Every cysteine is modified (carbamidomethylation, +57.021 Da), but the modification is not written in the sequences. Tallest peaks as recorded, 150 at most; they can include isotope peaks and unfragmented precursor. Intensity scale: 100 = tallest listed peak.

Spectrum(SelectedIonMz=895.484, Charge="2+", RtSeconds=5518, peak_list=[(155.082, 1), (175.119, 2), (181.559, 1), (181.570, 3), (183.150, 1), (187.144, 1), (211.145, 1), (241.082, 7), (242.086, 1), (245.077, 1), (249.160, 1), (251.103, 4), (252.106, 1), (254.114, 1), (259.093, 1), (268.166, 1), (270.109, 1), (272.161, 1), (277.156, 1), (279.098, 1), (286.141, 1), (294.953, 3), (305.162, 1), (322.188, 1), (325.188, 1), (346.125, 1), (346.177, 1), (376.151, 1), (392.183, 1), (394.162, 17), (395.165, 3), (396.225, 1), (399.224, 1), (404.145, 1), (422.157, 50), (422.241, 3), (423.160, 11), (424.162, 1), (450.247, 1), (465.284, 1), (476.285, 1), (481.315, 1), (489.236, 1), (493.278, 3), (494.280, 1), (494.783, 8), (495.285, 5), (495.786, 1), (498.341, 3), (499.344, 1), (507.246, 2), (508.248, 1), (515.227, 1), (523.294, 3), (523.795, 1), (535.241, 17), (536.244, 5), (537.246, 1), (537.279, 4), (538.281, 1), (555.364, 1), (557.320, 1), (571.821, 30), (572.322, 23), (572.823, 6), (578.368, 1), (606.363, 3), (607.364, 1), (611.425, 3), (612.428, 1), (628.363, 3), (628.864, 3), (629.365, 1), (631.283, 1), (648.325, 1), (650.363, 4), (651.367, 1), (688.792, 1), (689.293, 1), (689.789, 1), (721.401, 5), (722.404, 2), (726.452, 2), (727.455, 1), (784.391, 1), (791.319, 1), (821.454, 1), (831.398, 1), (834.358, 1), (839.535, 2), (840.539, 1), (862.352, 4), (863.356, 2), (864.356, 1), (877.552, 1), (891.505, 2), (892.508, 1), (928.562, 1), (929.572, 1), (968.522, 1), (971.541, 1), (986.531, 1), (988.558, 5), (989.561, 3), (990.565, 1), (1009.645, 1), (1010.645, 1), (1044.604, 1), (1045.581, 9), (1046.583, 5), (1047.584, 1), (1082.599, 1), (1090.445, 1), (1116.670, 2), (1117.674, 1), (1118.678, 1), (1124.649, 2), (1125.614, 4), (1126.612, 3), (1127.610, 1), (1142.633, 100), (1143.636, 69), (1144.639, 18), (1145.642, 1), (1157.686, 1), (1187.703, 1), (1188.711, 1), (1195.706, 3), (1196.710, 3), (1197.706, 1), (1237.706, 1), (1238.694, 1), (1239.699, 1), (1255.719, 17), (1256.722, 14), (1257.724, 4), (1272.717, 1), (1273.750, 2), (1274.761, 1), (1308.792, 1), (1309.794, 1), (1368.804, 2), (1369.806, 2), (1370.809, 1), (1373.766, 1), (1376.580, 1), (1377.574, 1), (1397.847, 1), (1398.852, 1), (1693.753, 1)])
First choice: [+42.0106]-TDYILPGPK[+42.0106]ALSQFR (99%)
Modified residues: acetylation on the N-terminus and acetylation on K9
Elemental formula: C83H128N20O24
Monoisotopic mass: 1788.9410 Da
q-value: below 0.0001
Taxon: Saccharomyces cerevisiae
Stretches of unproven order: T1-D2
Labelled peaks: y10 1142.633 | y10+i 1143.636 | b3 422.157 | y10^2 571.821 | y10^2+i 572.322 | y10+2i 1144.639 | b4 535.241 | a3 394.162 | y11 1255.719 | y11+i 1256.722 | b3+i 423.160 | y9 1045.581 | y8^2 494.783 | b2-H2O 241.082 | y10^2+2i 572.823 | y9+i 1046.583 | y8^2+i 495.285 | y8 988.558 | b4+i 536.244 | y6 721.401 | int. DY-CO 251.103 | y11+2i 1257.724 | y4 537.279 | y10-NH3 1125.614 | y5 650.363 | a3+i 395.165 | y11^2+i 628.864 | y9^2 523.294 | int. PGPK[+42.0106]A 493.278 | int. PGPK[+42.0106]AL 606.363 | y11^2 628.363 | int. PGPK[+42.0106] 422.241 | y8+i 989.561 | y10-NH3+i 1126.612 | a4 507.246 | y1 175.119 | y6+i 722.404 | y12 1368.804 | y12+i 1369.806 | y7 891.505 | y9^2+i 523.795 | int. GPK[+42.0106] 325.188 | y2 322.188 | y9+2i 1047.584 | b2 259.093 | y10+3i 1145.642 | b3+2i 424.162 | b3-H2O 404.145 | int. DY 279.098 | y5+i 651.367 | y3 450.247 | int. YI-CO 249.160 | int. LP-CO 183.150 | y11^2+2i 629.365 | int. LP 211.145 | y8^2+2i 495.786 | int. PK[+42.0106] 268.166 | y11-NH3 1238.694 | int. PGPK[+42.0106]AL+i 607.364 | y4+i 538.281 | int. GPK[+42.0106]A 396.225 | b2-H2O+i 242.086 | int. PG 155.082 | int. DY-CO+i 252.106 | y10-NH3+2i 1127.610 | a4+i 508.248 | b5 648.325 | int. PGPK[+42.0106]A+i 494.280 | y8+2i 990.565 | y7+i 892.508 | y12+2i 1370.809 | int. YI 277.156 | y11-H2O 1237.706 | int. DYI 392.183 | y8-NH3 971.541 | y11-NH3+i 1239.699 | b7-H2O 784.391 | y2-NH3 305.162 | int. ALS 272.161 | b4+2i 537.246

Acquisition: Sample: Saccharomyces cerevisiae. Recorded for this sample: material: cells; medium: medium lacking leucine and uracil. Proteolytic enzyme: trypsin. Acquired on Orbitrap Eclipse with HCD.